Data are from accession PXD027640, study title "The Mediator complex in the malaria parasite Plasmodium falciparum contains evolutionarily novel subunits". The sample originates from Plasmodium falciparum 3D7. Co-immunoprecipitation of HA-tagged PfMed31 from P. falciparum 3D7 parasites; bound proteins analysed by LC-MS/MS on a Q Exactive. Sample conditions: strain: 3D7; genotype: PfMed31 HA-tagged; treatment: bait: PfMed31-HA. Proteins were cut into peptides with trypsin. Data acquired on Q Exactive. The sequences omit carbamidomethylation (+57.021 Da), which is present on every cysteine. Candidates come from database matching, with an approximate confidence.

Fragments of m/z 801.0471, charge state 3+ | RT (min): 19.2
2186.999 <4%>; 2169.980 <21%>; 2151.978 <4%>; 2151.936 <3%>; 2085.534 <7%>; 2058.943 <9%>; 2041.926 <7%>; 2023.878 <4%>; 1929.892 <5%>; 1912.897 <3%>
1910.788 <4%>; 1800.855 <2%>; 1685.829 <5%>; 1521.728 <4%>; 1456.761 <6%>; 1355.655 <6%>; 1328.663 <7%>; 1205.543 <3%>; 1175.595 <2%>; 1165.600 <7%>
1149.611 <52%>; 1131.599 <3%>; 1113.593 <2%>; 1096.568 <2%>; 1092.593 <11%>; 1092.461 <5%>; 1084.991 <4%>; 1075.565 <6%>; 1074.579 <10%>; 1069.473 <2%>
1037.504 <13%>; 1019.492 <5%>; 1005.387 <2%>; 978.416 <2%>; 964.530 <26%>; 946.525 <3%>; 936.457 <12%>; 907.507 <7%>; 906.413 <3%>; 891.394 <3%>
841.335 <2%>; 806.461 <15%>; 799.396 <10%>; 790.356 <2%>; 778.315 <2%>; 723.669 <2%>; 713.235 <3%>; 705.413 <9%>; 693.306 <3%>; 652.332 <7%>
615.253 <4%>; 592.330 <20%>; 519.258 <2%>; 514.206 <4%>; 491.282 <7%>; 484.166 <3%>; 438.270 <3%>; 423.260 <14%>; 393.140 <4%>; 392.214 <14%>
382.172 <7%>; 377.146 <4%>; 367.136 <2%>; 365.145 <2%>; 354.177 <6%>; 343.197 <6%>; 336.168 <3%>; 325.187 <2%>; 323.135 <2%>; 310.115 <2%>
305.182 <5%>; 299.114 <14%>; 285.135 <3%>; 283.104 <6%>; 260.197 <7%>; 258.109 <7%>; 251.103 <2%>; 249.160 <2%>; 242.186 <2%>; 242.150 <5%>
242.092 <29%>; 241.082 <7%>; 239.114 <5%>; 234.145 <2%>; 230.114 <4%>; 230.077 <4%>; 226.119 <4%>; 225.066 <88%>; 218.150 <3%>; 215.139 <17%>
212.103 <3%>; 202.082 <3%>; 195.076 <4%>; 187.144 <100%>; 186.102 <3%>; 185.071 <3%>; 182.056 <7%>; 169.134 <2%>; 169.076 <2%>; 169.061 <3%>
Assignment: TLQEEDNDKYKTHFNDYLK (0.99)
PTMs: none | Calculated monoisotopic mass: 2400.1234 Da | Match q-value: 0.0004 | Source protein: 60S ribosomal protein L5, putative (PF3D7_1424100, Q8ILL3) | Position in protein: 209-227 | Taxon: Plasmodium falciparum | Order not shown by the fragments: T1-L2, N7-D8, N15-D16, L18-K19
Assigned peaks:
260.197 y2
423.260 y3
652.332 y5
799.396 y6
936.457 y7
1037.504 y8
519.258 y8(2+)
1165.600 y9
1328.663 y10
1456.761 y11
1685.829 y13
1800.855 y14
1929.892 y15
2058.943 y16
2186.999 y17
215.139 b2
343.197 b3
242.186 y2-H2O
1019.492 y8-H2O
2041.926 y16-NH3
2169.980 y17-NH3
1084.991 y17-H2O(2+)
325.187 b3-H2O
187.144 a2
377.146 int. FND
393.140 int. NDY
514.206 int. HFND